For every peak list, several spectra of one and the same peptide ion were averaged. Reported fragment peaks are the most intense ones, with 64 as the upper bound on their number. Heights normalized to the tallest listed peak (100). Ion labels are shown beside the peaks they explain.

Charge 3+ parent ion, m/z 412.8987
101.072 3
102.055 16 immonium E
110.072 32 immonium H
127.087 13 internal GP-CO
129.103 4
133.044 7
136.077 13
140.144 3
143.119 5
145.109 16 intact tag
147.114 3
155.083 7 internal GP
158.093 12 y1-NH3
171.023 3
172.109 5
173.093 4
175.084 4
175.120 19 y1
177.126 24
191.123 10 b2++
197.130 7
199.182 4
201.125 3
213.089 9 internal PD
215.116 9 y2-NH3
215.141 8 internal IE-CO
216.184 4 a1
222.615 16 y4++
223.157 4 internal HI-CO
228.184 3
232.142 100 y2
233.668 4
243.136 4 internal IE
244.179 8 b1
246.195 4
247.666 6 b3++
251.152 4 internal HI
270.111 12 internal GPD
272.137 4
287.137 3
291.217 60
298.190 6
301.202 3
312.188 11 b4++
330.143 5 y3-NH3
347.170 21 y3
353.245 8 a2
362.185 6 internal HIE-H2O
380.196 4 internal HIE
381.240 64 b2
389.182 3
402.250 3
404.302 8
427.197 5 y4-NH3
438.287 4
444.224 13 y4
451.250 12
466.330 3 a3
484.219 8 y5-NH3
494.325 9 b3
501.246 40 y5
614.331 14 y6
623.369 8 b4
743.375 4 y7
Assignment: [iTRAQ4plex]-VHIEIGPDGR, probability 99%
Mods: an iTRAQ 4-plex tag on the N-terminus; Cleavages seen: 9 of 9; Order not shown by the fragments: none

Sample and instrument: The sample analysed here came from Plasmodium falciparum. Spectra were acquired by HCD fragmentation.